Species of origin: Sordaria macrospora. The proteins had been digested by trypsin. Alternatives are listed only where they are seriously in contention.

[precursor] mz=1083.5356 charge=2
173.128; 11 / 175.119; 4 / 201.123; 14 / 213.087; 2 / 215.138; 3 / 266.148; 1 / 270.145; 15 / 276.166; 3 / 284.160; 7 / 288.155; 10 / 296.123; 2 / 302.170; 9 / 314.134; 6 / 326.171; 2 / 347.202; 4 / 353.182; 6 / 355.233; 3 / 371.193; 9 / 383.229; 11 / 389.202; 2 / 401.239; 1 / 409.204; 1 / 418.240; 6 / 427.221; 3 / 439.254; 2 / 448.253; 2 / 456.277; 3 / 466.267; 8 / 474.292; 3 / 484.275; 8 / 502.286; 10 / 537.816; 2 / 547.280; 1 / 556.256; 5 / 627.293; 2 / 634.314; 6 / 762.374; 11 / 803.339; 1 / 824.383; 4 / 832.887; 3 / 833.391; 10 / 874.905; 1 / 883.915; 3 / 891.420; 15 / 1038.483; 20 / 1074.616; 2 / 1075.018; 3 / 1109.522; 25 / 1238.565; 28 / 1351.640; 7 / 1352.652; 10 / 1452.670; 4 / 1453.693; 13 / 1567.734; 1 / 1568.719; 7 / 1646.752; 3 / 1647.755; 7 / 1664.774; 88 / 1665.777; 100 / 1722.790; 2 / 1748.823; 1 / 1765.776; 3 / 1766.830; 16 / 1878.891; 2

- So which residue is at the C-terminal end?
  It is arginine (R).

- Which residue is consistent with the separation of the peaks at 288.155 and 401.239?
  The observed gap, 113.084, agrees with the residue mass of leucine or isoleucine (L/I), 113.084.

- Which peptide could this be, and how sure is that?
  SLSLTPDTLEAFEQSEAATR
Confidence: very high, 99%

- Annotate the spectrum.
  173.13 a2 | 175.12 y1 | 201.12 b2 | 213.09 int. PD | 215.14 int. LT | 270.15 b3-H2O | 276.17 y2 | 284.16 int. SLT-H2O | 288.16 b3 | 296.12 int. TPD-H2O | 302.17 int. SLT | 314.13 int. TPD | 347.20 y3 | 383.23 b4-H2O | 401.24 b4 | 418.24 y4 | 427.22 int. LTPD | 474.29 a5 | 484.28 b5-H2O | 502.29 b5 | 547.28 y5 | 556.26 int. PDTLE | 627.29 int. PDTLEA | 634.31 y6 | 762.37 y7 | 824.38 y15-NH3 2+ | 832.89 y15 2+ | 874.91 y16-NH3 2+ | 891.42 y8 | 1038.48 y9 | 1075.02 precursor-NH3 2+ | 1109.52 y10 | 1238.57 y11 | 1351.64 y12 | 1352.65 y12 isotope | 1567.73 y14 | 1646.75 y15-H2O | 1647.76 y15-NH3 | 1664.77 y15 | 1665.78 y15 isotope | 1748.82 b16 | 1878.89 y17

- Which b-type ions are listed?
  b2, b3, b4, b5 and b16.

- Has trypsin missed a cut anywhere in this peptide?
  Zero.